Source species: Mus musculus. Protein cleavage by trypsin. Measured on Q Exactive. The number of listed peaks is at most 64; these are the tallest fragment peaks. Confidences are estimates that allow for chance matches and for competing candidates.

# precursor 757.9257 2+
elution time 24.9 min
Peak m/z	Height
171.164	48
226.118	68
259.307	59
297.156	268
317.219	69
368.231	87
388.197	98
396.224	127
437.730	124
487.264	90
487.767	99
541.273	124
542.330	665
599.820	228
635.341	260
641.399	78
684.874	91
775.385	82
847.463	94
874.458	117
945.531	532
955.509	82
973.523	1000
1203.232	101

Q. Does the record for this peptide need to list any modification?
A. None.

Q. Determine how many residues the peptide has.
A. Its length is 14 residues.

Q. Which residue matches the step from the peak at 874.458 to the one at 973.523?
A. Observed difference: 99.065. Matching residue: valine (V). Residue mass: 99.068.

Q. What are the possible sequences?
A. RPASEPHVVPQAVK
P(correct): 99%

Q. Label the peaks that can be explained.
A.
ion	m/z
y3+ +AVK	317.219
y5+ +PQ	542.330
y6+ +V	641.399
b5+	541.273
b7+ +PH	775.385
b7++	388.197
b8+ +V	874.458
b8++	437.730
b9+ +V	973.523
b9++	487.264
b11++ +PQ	599.820
b12++ +A	635.341
b13++ +V	684.874
b9-H2O+	955.509
a9+	945.531
internal-PQ	226.118
internal-PQA	297.156
internal-VPQA	396.224
b9++ 13C	487.767

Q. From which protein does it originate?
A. Titin (Ttn, A2ASS6), residues 753 to 766.

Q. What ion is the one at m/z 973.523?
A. m/z: 973.523 | Ion: b9+ | Description: the first 9 residues (RPASEPHVV), charge 1+

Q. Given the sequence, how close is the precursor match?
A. m/z (calc) = 757.9255; error = +0.2 ppm.